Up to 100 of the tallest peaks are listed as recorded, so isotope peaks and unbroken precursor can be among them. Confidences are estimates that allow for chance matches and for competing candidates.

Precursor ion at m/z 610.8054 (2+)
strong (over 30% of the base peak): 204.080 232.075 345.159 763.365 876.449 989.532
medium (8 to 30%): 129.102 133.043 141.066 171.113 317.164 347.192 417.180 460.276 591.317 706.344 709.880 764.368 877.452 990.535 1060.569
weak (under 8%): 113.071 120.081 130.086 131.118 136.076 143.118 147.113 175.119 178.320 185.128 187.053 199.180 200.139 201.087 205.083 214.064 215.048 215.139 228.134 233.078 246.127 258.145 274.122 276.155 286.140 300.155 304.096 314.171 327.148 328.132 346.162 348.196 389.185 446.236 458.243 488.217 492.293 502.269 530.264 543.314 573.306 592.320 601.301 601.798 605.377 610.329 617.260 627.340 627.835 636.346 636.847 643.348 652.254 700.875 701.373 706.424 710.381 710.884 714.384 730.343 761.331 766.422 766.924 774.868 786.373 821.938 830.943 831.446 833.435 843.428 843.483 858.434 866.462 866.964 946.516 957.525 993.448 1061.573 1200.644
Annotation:
147.11 y1 +K
276.16 y2 +E
347.19 y3 +A
460.28 y4 +I
591.32 y5 +M
706.34 y6 +D
763.37 y7 +G
876.45 y8 +L
989.53 y9 +L
1060.57 y10 +A
232.08 b2 +C[Carbamidomethyl]A
345.16 b3 +L
458.24 b4 +L
761.33 b7 +GDM
129.10 y1-H2O
130.09 y1-NH3
258.15 y2-H2O
573.31 y5-H2O
858.43 y8-H2O
214.06 b2-H2O
327.15 b3-H2O
133.04 a1
204.08 a2
317.16 a3
143.12 int(LG-CO)
171.11 int(LG)
185.13 int(AL)
201.09 int(AE)
286.14 int(LGD)
304.10 int(GDM)
314.17 int(IAE)
417.18 int(LGDM)
205.08 a2 isotope
233.08 b2 isotope
346.16 b3 isotope
348.20 y3 isotope
592.32 y5 isotope
764.37 y7 isotope
877.45 y8 isotope
990.54 y9 isotope
1061.57 y10 isotope
Call: C[Carbamidomethyl]ALLGDMIAEK [0.99]
PTMs: carbamidomethylation on C1 | Molecular formula: C51H89N13O17S2 | Theoretical neutral mass: 1219.5941 Da | Mass error: +1.8 ppm | Explained intensity: 75% | Cleavages seen: 10 of 10 | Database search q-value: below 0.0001 | Order not fixed by the main ion series: none

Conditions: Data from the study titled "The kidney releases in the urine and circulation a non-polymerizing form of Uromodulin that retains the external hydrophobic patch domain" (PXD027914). Conditions of this sample: organism: Homo sapiens; method: Orbitrap Fusion Lumos, trypsin digest, EThcD. Cleavage enzyme: trypsin. Dissociation method: HCD.